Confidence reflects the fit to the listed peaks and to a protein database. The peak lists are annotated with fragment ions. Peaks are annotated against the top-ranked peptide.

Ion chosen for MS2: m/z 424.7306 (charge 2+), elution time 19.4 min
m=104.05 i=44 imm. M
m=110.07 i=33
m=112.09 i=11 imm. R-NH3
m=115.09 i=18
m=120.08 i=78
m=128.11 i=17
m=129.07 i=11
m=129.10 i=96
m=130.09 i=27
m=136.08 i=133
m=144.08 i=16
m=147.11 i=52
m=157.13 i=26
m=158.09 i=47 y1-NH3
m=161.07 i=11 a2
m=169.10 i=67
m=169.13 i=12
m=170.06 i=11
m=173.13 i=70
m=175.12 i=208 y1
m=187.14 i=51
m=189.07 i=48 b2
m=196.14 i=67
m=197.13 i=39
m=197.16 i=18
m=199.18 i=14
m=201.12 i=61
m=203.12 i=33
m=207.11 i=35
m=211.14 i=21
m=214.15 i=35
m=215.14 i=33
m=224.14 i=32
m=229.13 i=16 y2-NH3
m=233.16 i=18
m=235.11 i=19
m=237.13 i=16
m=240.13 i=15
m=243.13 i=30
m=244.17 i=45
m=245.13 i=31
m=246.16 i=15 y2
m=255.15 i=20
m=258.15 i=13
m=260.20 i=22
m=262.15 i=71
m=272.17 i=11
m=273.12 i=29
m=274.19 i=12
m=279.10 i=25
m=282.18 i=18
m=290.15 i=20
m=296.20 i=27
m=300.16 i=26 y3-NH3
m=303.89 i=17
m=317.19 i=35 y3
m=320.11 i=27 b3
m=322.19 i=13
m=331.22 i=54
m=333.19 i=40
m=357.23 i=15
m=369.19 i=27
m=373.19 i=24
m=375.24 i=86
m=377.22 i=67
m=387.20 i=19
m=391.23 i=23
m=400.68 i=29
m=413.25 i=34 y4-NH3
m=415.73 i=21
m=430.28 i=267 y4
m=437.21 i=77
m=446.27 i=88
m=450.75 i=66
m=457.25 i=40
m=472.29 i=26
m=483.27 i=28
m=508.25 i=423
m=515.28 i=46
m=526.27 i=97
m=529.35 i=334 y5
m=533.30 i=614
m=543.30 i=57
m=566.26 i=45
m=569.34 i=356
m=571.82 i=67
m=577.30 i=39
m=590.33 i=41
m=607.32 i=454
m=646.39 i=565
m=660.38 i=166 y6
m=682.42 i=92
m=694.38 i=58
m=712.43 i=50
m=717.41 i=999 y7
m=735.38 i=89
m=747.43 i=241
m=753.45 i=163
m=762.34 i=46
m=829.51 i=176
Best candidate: MGMVLAAR, probable
Mods: none
Elemental formula: C35H65N11O9S2
Calculated mass: 847.4408 Da
Error: +6.9 ppm
Explained intensity: 28%
Cleavages seen: 7 of 7
Probable co-eluting peptide: VTISLTGR, charge 2, m/z 423.76; its peaks: b2 201.12, y3 333.19, y4 446.27, y5 533.30, y6 646.39, y7 747.43

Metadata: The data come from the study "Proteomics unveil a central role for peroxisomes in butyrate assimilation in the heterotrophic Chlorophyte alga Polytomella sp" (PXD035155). Sample origin: Polytomella sp. SAG 198.80. Sample conditions: strain: SAG 198.80; material: cells; medium: HBP medium with butyrate (1 gC/L); time: exponential growth phase. Proteins were subjected to digestion with trypsin. Data were collected on Q Exactive HF.